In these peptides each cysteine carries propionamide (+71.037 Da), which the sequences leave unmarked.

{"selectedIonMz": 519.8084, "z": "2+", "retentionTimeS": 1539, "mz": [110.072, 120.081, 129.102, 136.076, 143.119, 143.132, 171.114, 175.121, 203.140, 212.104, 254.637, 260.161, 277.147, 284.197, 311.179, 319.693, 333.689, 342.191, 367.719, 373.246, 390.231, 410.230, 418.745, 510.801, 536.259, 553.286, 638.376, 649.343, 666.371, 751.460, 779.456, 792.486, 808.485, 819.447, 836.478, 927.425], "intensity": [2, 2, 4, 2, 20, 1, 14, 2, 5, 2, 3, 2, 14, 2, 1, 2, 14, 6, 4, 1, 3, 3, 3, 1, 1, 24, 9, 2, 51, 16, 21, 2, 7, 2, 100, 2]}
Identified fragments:
203.140 → y2+ +IA
260.161 → y3+ +G
373.246 → y4+ +I
342.191 → b3+ +RAN
553.286 → b5+ +PN
277.147 → b5++
666.371 → b6+ +L
333.689 → b6++
779.456 → b7+ +I
390.231 → b7++
836.478 → b8+ +G
418.745 → b8++
536.259 → b5-NH3+
649.343 → b6-NH3+
819.447 → b8-NH3+
410.230 → b8-NH3++
638.376 → a6+
751.460 → a7+
808.485 → a8+
510.801 → p-H2O++
143.119 → IG-CO internal
171.114 → IG internal
212.104 → NP internal
284.197 → LIG internal
Ranked matches:
1) RANPNLIGIA - confident, 99%
Modifications: none; Elemental formula: C45H79N15O13; Precursor error: +3.9 ppm; Share of listed intensity explained: 92%; Order taken from the database: R1-N3, P4-N5, I9-A10

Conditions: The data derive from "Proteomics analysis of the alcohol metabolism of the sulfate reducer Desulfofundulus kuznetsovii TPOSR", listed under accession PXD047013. The sample was prepared from Desulfofundulus sp. TPOSR. The study asks which enzymes a newly isolated thermophilic sulfate reducer uses to oxidise methanol, since its methyl transferase operon is incomplete. Cells were grown with sulfate and methanol, ethanol or lactate as electron donor, in medium with or without cobalt and vitamin B12, and whole-cell proteomes were compared by label-free quantification. Conditions of this sample: strain: TPOSR (DSM 110707); genome: GCF_011393055.1; material: cells; treatment: lactate (20 mM) as electron donor; time: mid-exponential phase. Digestion protease: trypsin. The instrument in this experiment was Orbitrap Exploris 480; ions were fragmented by HCD.